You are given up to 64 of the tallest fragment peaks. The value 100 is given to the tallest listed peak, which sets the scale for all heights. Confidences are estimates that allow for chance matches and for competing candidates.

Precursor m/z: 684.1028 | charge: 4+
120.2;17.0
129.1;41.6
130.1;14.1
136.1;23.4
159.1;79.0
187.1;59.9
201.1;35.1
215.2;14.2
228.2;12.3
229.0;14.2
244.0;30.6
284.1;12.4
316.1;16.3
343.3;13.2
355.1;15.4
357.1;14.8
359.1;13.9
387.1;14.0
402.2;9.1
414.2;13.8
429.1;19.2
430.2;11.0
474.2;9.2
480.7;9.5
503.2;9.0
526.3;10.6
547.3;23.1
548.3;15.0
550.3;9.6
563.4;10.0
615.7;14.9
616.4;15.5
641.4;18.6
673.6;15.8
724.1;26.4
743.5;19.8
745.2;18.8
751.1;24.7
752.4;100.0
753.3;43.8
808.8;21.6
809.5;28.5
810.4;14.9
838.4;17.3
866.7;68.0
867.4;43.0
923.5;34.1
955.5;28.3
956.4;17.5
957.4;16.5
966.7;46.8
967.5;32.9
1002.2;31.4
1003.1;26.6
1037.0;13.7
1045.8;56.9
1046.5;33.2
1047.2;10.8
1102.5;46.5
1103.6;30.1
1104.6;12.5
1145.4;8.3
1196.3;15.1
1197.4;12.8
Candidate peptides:
#1 VGWSTLSASLDLGTDKFGFGFGGTGKK (confidence 99%)
Modified residues: none; Precursor mass error: +0.4 ppm; Share of listed intensity explained: 45%; Cleavages seen: 11 of 26; Source protein: ATP-dependent RNA helicase DDX1 (ddx1, A2VD92); Taxon: Xenopus laevis
What each peak is:
y6	547.3
y10	955.5
y11	1102.5
y13 2+	673.6
y14 2+	724.1
y16 2+	808.8
y17 2+	866.7
y19 2+	966.7
y20 2+	1002.2
y21 2+	1045.8
y24 2+	1196.3
a5	503.2
a2 or y1-H2O	129.1
b15-H2O 2+ or y15-H2O 2+	743.5
y15 2+ or b15 2+	752.4
immonium F	120.2
immonium W	159.1
y10 13C	956.4
y11 13C	1103.6

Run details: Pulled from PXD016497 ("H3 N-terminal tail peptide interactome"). The sample under study is from Xenopus laevis. Experimental condition: material: egg extract; extract: biotinylated H3.3 N-terminal tail peptide pull-down, streptavidin beads. Protein cleavage by trypsin. Spectra were acquired by HCD fragmentation; the instrument was Orbitrap Fusion. Low-resolution MS/MS; allow 0.5 m/z on fragment masses.